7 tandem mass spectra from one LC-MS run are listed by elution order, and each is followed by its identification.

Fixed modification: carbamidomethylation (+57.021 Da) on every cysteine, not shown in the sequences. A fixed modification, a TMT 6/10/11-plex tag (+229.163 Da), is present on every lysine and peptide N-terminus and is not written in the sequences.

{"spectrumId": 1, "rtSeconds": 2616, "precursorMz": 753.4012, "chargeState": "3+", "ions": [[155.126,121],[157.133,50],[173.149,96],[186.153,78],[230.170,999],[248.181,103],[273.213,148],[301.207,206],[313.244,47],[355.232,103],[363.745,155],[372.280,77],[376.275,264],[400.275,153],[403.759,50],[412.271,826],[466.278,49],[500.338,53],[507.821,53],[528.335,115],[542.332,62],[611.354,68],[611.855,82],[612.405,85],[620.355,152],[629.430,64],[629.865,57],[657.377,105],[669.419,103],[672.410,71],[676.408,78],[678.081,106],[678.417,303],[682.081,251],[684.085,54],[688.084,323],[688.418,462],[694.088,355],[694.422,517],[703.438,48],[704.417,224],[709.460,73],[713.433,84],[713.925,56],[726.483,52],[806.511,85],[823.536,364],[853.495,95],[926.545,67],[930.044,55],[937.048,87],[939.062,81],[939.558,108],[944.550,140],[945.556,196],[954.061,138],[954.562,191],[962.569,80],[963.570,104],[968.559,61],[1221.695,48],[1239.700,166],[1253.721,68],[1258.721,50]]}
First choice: AVQEKS(ph)SS(ph)PPPRK
Confidence: 85%
Next best: AVQEKS(ph)S(ph)SPPPRK (confidence 10%); AVQEKSS(ph)S(ph)PPPRK (confidence 5%)
Error: -1.0 ppm
Share of listed intensity explained: 42%
Cleavages seen: 9 of 12
Protein match: Thyroid hormone receptor-associated protein 3 (THRAP3, Q9Y2W1)
Neutral mass: 2257.182 Da
Ions assigned (top candidate): y1 (376.275), y3 (629.430), y4 (726.483), y4(2+) (363.745), y5 (823.536), y5(2+) (412.271), b1 (301.207), b2 (400.275), b3 (528.335), b4 (657.377), b5(2+) (507.821), y3-NH3 (612.405), y4-NH3 (709.460), y4-NH3(2+) (355.232), y5-NH3 (806.511), y5-NH3(2+) (403.759), b6-H3PO4(2+) (542.332), a1 (273.213), a2 (372.280), a3 (500.338), cleaved tag (230.170)

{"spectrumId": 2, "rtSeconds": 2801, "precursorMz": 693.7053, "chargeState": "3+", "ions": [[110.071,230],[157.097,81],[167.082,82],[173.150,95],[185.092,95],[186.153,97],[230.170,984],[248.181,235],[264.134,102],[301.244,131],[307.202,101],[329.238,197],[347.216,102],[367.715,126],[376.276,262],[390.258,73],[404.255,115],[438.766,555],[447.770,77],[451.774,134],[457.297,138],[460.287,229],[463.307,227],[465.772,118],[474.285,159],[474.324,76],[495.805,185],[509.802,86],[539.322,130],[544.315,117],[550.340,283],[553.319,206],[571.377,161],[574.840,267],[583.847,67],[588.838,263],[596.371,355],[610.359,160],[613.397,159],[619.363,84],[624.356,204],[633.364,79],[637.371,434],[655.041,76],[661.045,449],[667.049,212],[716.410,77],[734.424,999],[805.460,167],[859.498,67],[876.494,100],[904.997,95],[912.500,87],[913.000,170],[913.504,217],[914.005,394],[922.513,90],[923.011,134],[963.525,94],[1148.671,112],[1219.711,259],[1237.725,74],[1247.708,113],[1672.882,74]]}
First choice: VQRPPS(ph)AASAAPSSSK
Confidence: 99%
Error: +0.7 ppm
Share of listed intensity explained: 61%
Cleavages seen: 12 of 15
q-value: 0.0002
Protein match: Nucleoporin NUP188 (NUP188, Q5SRE5)
Neutral mass: 2078.094 Da
Ions assigned: y1 (376.276), y2 (463.307), y3 (550.340), y4 (637.371), y5 (734.424), y5(2+) (367.715), y6 (805.460), y7 (876.494), y8 (963.525), b1 (329.238), b2 (457.297), b3 (613.397), b3(2+) (307.202), b5(2+) (404.255), y4-H2O (619.363), y5-H2O (716.410), b3-NH3 (596.371), b4-NH3(2+) (347.216), b6-H3PO4(2+) (438.766), b7-H3PO4(2+) (474.285), b8-H3PO4(2+) (509.802), b9-H3PO4(2+) (553.319), b10-H3PO4(2+) (588.838), b11-H3PO4 (1247.708), b11-H3PO4(2+) (624.356), a1 (301.244), precursor-H3PO4(3+) (661.045), int. PS-CO (157.097), int. PS-H2O (167.082), int. PS (185.092), cleaved tag (230.170)

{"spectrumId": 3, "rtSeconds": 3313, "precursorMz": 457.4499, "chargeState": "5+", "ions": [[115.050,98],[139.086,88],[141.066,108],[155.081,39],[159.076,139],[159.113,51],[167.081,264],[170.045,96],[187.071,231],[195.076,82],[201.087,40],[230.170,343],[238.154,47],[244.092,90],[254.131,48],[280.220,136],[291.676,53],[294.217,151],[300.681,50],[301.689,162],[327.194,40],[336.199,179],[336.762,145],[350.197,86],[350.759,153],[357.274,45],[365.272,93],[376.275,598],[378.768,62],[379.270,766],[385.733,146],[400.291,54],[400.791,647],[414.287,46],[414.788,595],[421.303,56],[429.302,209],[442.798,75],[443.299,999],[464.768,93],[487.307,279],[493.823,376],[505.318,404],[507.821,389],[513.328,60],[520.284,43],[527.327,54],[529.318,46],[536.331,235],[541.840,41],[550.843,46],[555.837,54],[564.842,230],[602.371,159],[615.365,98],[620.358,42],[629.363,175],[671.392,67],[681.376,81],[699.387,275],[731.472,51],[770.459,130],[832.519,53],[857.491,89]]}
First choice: KLGAGEGGEASVS(ph)PEK
Confidence: 99%
Error: +0.1 ppm
Share of listed intensity explained: 69%
Cleavages seen: 12 of 15
Protein match: Treacle protein (TCOF1, Q13428)
Neutral mass: 2282.213 Da
Ions assigned: y1 (376.275), y2 (505.318), y3 (602.371), y3(2+) (301.689), b1(2+) (294.217), b2(2+) (350.759), b3(2+) (379.270), b4(2+) (414.788), b5(2+) (443.299), b6(2+) (507.821), b7(2+) (536.331), b8(2+) (564.842), b9(2+) (629.363), y2-H2O (487.307), y4-H3PO4 (671.392), y4-H3PO4(2+) (336.199), y5-H3PO4 (770.459), y5-H3PO4(2+) (385.733), y6-H3PO4 (857.491), y7-H3PO4(2+) (464.768), b7-H2O(2+) (527.327), b8-H2O(2+) (555.837), b9-H2O(2+) (620.358), b11-H2O(2+) (699.387), int. GG (115.050), int. AS-H2O (141.066), int. AS (159.076), int. GE (187.071), int. EA (201.087), int. GEG (244.092), cleaved tag (230.170)

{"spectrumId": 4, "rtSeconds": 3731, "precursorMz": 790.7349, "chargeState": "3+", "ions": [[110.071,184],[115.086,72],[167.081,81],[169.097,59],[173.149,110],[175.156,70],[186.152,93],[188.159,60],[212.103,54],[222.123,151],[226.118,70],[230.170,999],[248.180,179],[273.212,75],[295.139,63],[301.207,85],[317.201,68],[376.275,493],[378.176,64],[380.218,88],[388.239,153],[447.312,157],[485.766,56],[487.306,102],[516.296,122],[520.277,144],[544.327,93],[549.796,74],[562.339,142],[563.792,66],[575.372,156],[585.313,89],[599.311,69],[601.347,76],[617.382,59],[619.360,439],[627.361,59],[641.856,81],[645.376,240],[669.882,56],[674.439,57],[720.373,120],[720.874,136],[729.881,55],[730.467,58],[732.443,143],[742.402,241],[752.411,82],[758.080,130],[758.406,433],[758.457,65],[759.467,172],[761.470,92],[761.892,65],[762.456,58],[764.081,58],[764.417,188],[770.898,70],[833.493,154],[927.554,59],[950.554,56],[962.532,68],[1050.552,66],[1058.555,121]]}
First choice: ASQSRPNS(ph)SALETLGGEK
Confidence: 85%
Next best: ASQSRPNSS(ph)ALETLGGEK (confidence 5%)
Error: -7.0 ppm
Share of listed intensity explained: 52%
Cleavages seen: 11 of 17
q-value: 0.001
Protein match: Serine/threonine-protein kinase 10 (STK10, O94804)
Neutral mass: 2369.183 Da
Ions assigned (top candidate): y1 (376.275), y3 (562.339), y4 (619.360), y5 (732.443), y6 (833.493), y7 (962.532), b1 (301.207), b2 (388.239), b3 (516.296), b5(2+) (380.218), b7(2+) (485.766), y2-H2O (487.306), y3-H2O (544.327), y4-H2O (601.347), b4-H2O (585.313), b5-NH3 (742.402), b8-H3PO4(2+) (520.277), b9-H3PO4(2+) (563.792), b10-H3PO4(2+) (599.311), b12-H3PO4(2+) (720.373), b13-H3PO4(2+) (770.898), a1 (273.212), precursor-H3PO4(3+) (758.080), cleaved tag (230.170), b12-H3PO4(2+)+i (720.874)

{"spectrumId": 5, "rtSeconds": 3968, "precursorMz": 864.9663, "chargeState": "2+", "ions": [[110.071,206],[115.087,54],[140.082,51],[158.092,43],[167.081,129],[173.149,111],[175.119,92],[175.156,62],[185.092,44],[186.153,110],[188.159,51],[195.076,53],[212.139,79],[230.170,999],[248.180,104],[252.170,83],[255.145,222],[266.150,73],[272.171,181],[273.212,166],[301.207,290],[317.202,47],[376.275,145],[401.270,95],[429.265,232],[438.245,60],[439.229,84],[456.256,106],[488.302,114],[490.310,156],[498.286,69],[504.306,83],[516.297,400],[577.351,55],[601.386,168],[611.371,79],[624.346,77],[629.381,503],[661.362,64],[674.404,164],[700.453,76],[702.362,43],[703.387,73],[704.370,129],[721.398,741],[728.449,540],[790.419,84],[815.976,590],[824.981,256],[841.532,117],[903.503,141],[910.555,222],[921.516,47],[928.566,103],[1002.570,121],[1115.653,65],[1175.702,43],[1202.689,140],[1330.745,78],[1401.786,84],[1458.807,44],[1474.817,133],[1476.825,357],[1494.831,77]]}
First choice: AQSLVIS(ph)PPAPSPR
Confidence: 99%
Error: +0.4 ppm
Share of listed intensity explained: 72%
Cleavages seen: 11 of 13
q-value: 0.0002
Protein match: Proliferation marker protein Ki-67 (MKI67, P46013)
Neutral mass: 1727.918 Da
Ions assigned: y1 (175.119), y2 (272.171), y4 (456.256), y6 (624.346), y7 (721.398), b1 (301.207), b2 (429.265), b3 (516.297), b4 (629.381), b5 (728.449), b6 (841.532), y1-NH3 (158.092), y2-NH3 (255.145), y4-H2O (438.245), y4-NH3 (439.229), y7-H2O (703.387), y7-NH3 (704.370), y8-H3PO4 (790.419), y9-H3PO4 (903.503), y10-H3PO4 (1002.570), y11-H3PO4 (1115.653), y12-H3PO4 (1202.689), y13-H3PO4 (1330.745), b3-H2O (498.286), b4-H2O (611.371), b7-H3PO4 (910.555), b10-H3PO4 (1175.702), a1 (273.212), a2 (401.270), a3 (488.302), a4 (601.386), a5 (700.453), precursor-H3PO4(2+) (815.976), int. PS-H2O (167.081), int. PS (185.092), int. PPA (266.150), cleaved tag (230.170)

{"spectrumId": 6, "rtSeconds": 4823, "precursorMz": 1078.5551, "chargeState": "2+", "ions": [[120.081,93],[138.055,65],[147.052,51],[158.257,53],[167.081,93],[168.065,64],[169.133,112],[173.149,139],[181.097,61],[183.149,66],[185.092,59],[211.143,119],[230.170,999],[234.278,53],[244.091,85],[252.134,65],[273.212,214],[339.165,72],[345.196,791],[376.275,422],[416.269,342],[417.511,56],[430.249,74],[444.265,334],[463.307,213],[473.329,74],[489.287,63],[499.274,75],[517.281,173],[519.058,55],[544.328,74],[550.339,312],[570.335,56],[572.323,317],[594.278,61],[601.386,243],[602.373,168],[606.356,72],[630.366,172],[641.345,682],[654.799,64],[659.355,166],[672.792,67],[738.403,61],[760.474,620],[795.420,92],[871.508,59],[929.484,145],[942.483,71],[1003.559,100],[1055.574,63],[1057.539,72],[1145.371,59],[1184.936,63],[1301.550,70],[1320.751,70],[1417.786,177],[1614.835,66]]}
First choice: DVQS(ph)PGFLNEPLSSK
Confidence: 99%
Error: -0.5 ppm
Share of listed intensity explained: 65%
Cleavages seen: 9 of 14
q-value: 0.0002
Protein match: Outer kinetochore KNL1 complex subunit KNL1 (KNL1, Q8NG31)
Neutral mass: 2155.096 Da
Ions assigned: y1 (376.275), y2 (463.307), y3 (550.339), y5 (760.474), y7 (1003.559), y11 (1417.786), b1 (345.196), b2 (444.265), b3 (572.323), y6-H2O (871.508), b4-H3PO4 (641.345), b5-H3PO4 (738.403), b6-H3PO4 (795.420), b7-H3PO4 (942.483), b8-H3PO4 (1055.574), a2 (416.269), a3 (544.328), int. PL-CO (183.149), int. PL (211.143), int. NE (244.091), imm F (120.081), cleaved tag (230.170)

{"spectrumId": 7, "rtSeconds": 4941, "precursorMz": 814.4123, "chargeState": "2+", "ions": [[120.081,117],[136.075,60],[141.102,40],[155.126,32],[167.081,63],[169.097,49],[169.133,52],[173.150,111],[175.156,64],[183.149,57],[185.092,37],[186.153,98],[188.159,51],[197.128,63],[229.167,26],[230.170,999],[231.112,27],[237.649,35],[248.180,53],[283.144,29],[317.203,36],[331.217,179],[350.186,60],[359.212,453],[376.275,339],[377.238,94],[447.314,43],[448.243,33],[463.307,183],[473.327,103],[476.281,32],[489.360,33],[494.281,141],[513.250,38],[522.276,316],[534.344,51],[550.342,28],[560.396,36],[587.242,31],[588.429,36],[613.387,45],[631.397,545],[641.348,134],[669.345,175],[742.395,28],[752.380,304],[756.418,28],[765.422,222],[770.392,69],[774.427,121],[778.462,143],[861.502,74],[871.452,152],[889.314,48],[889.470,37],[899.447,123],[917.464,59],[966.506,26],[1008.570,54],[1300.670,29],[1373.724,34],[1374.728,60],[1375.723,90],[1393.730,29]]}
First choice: EYFT(ph)FPASK
Confidence: 99%
Error: -0.0 ppm
Share of listed intensity explained: 68%
Cleavages seen: 8 of 8
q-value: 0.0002
Protein match: Afadin (AFDN, P55196)
Neutral mass: 1626.810 Da
Ions assigned: y1 (376.275), y2 (463.307), y3 (534.344), y4 (631.397), y5 (778.462), b1 (359.212), b2 (522.276), b3 (669.345), y4-H2O (613.387), y6-H3PO4 (861.502), y7-H3PO4 (1008.570), b4-H3PO4 (752.380), b5-H3PO4 (899.447), a1 (331.217), a2 (494.281), a3 (641.348), precursor-H3PO4(2+) (765.422), int. PA-CO (141.102), int. PA (169.097), imm F (120.081), imm Y (136.075), cleaved tag (230.170)

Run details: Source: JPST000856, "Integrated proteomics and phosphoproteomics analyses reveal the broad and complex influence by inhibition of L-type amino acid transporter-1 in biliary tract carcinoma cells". The sample material stems from Homo sapiens. Proteins were subjected to digestion with trypsin. Spectra were acquired on Q Exactive.